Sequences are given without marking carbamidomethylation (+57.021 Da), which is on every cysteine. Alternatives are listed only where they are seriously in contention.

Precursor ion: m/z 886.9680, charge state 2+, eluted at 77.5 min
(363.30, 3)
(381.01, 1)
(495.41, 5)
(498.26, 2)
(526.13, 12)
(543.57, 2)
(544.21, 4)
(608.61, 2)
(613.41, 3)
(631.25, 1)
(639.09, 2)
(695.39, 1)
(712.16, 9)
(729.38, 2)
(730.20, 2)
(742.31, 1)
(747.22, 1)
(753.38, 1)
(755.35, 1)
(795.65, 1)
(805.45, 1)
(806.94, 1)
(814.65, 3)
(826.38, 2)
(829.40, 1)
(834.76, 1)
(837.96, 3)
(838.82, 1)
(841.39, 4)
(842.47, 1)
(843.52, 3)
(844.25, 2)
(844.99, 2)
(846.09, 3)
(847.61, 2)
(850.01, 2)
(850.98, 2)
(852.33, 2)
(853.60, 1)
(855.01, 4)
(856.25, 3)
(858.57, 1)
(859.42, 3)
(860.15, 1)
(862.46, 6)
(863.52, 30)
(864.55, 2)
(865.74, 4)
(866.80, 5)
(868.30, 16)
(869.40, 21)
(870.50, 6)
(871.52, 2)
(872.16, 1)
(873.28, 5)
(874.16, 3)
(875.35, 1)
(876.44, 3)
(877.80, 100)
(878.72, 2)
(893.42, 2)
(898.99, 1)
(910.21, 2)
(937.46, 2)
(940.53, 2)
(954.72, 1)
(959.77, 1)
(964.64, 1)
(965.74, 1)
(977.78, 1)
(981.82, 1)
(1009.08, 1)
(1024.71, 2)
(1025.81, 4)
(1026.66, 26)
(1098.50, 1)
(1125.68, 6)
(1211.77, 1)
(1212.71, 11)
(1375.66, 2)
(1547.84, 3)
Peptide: QPATYSVYPASISLNR(+6), probability 99%
Mods: a heavy SILAC label on R16
Monoisotopic mass: 1771.9200 Da
Explained intensity: 49%
Bond coverage: 7 of 15
Source protein: RFX-like DNA-binding protein RFX1 (RFX1, P48743)
Position in protein: 155-170
Measured neutral mass: 1771.921 Da
Residues the ladder does not order: Q1-P2, A3-T4, P9-I12, S13-R16
Explained peaks:
- y(4), 495.41
- y(8), 863.52
- y(9), 1026.66
- y(10), 1125.68
- y(11), 1212.71
- y(12), 1375.66
- y(14), 1547.84
- b(5)-NH3, 544.21
- b(8)-NH3, 893.42
- precursor-H2O++, 877.80
- y(8) isotope, 864.55

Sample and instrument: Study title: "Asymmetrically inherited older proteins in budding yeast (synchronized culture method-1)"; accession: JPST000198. Derived from Saccharomyces cerevisiae. Recorded for this sample: material: daughter cells; treatment: alpha-factor synchronization; time: one cell cycle after G1 release; fraction: fraction 21. Digested with trypsin. Instrument used: LTQ Orbitrap. Fragment m/z values are accurate only to about 0.5.